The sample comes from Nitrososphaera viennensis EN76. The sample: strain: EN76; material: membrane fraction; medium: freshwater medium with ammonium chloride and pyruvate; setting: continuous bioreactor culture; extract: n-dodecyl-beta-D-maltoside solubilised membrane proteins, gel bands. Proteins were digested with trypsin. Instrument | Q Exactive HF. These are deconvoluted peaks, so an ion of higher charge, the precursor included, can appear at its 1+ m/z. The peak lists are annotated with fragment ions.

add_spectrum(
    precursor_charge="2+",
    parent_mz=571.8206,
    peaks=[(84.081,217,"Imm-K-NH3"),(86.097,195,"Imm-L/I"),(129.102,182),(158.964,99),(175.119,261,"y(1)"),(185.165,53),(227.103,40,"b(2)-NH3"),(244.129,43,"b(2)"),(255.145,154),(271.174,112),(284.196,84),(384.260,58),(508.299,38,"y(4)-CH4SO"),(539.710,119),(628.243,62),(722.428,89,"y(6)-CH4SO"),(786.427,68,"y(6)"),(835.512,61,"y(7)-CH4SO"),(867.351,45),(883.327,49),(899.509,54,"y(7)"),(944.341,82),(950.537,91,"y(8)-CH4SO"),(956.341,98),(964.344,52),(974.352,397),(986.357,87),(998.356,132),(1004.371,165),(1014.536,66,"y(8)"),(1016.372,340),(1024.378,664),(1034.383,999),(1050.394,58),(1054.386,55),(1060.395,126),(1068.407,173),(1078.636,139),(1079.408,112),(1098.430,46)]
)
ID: KDITLM(ox)IHR (strong)
Error: -1.0 ppm
Source protein: Heat-shock protein Hsp21 (hsp21, A0A060HNM8)
Residues: 51-59